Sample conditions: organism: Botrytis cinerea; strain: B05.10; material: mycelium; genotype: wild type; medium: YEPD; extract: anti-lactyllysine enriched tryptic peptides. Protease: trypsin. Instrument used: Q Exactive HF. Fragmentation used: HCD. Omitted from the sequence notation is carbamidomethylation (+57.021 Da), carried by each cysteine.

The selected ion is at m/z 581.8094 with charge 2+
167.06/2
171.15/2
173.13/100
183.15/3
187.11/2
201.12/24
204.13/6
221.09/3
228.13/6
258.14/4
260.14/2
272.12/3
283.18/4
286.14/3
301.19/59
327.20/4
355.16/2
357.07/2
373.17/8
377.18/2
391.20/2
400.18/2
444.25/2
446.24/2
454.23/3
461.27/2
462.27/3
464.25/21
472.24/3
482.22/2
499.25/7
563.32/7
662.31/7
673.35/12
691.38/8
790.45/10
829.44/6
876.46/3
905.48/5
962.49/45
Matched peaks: y2 at 204.13; y3 at 301.19; y4 at 464.25; y5 at 563.32; y6 at 691.38; y7 at 790.45; y8 at 905.48; y9 at 962.49; b2 at 201.12; b3 at 258.14; b4 at 373.17; b5 at 472.24; y2-NH3 at 187.11; y3-H2O at 283.18; y4-H2O at 446.24; b4-H2O at 355.16; b5-H2O at 454.23; a2 at 173.13; a5 at 444.25; internal-VQ at 228.13; internal-GDV at 272.12; internal-LGD at 286.14; internal-VQV at 327.20; internal-QVY at 391.20; internal-GDVQ at 400.18
Candidate sequences:
- SLGDVQVYPGK - secure, 99%
Modifications: none | Formula: C52H83N13O17 | Calculated mass: 1161.6030 Da | Error: +1.1 ppm | Share of listed intensity explained: 86% | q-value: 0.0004